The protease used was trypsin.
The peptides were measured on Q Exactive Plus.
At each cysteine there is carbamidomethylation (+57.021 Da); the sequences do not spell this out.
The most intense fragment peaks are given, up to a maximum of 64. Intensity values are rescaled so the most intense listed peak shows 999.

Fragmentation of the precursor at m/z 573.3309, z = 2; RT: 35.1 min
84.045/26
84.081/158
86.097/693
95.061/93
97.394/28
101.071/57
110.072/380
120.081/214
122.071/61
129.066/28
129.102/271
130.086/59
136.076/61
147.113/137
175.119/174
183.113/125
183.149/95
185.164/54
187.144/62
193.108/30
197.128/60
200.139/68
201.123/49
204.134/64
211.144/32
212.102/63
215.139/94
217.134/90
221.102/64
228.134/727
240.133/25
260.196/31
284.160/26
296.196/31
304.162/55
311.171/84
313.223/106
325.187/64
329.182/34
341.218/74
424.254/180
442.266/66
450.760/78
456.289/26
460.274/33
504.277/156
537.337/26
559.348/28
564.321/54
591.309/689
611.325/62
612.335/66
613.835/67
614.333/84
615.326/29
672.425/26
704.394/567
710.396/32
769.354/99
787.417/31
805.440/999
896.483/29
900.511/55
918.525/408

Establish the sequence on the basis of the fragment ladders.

Precursor record: m/z 573.3309 | charge 2+ | neutral mass 1144.647 Da.

y series, C-terminal end first, starting from the mass of water plus a proton (19.018):
y1 175.119: +156.101 = R
y2 304.162: +129.043 = E
y4 504.277: +200.115 = a gap that could be L/I + S, or T + V
y5 591.309: +87.032 = S
y6 704.394: +113.085 = L/I
y7 805.440: +101.046 = T
y8 918.525: +113.085 = L/I
Delta (MH+ - last y): 227.13 = a gap that could be A + R, or L/I + N, or Q + V

b-ion ladder, read starting at the N-terminus, from a single proton (1.007):
b? 129.066: +128.059 = a gap that could be Q, or A + G
b? 228.134: +99.068 = V
b? 341.218: +113.084 = L/I
b? 442.266: +101.048 = T

Result: {128.059}VLTLS{200.115}ER, incomplete where a mass is shown. L is written for L/I.

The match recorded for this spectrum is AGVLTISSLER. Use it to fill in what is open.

AG weighs 128.059, for the gap of 128.059.
SL weighs 200.116, for the gap of 200.115.
Total: 1144.645 Da calculated, 1144.647 Da from the precursor.

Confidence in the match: confident, 99%
Assigned peaks: 175.12 is y(1), 304.16 is y(2), 504.28 is y(4), 591.31 is y(5), 704.39 is y(6), 805.44 is y(7), 918.53 is y(8), 129.07 is b(2), 228.13 is b(3), 341.22 is b(4), 442.27 is b(5), 900.51 is y(8)-H2O, 450.76 is y(8)-H2O²⁺, 424.25 is b(5)-H2O, 537.34 is b(6)-H2O, 101.07 is a(2), 200.14 is a(3), 313.22 is a(4), 564.32 is p-H2O²⁺, 183.11 is IS-H2O internal, 187.14 is LT-CO internal, 197.13 is LT-H2O internal, 201.12 is IS internal, 215.14 is LT internal, 84.05 is immonium E-H2O, 86.10 is immonium L/I